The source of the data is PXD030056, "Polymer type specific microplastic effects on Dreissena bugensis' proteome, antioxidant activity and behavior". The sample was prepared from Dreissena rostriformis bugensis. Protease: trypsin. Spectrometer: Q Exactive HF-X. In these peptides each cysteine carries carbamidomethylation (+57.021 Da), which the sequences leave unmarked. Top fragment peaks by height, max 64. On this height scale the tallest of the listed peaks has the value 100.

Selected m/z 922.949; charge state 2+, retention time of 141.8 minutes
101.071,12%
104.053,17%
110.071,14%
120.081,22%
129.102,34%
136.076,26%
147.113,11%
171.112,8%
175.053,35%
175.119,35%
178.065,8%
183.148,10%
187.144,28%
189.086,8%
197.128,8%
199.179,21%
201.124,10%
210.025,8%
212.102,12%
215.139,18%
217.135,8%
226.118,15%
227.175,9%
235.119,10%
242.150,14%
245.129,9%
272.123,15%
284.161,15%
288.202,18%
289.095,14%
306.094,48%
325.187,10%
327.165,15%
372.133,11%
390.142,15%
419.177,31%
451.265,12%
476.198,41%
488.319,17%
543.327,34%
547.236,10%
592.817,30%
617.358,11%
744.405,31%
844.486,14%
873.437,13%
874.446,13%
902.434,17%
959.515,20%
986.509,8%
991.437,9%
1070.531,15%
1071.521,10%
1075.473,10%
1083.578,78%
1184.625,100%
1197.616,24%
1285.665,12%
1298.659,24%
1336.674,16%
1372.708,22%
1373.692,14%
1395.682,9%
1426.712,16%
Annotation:
104.053  Imm-M
175.053  b1
175.119  y1
242.150  int. LGA
288.202  y2
306.094  b2
325.187  int. NPL
419.177  b3
476.198  b4
543.327  y5
547.236  b5
744.405  y7
873.437  y8
874.446  y8 isotope
986.509  y9
1083.578  y10
1197.616  y11
1298.659  y12
1426.712  y14
Best hit: [Carbamyl]-MMLGATNPLESNPGTIR
Reliability: fairly confident
Mods: carbamylation on the N-terminus; Theoretical neutral mass: 1843.8921 Da; Explained intensity: 40%; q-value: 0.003; Protein: Nucleoside diphosphate kinase (DPMN_116739, A0A9D4KPC5); Location: 91-107; Residues whose order the peaks leave open: S11-N12, P13-T15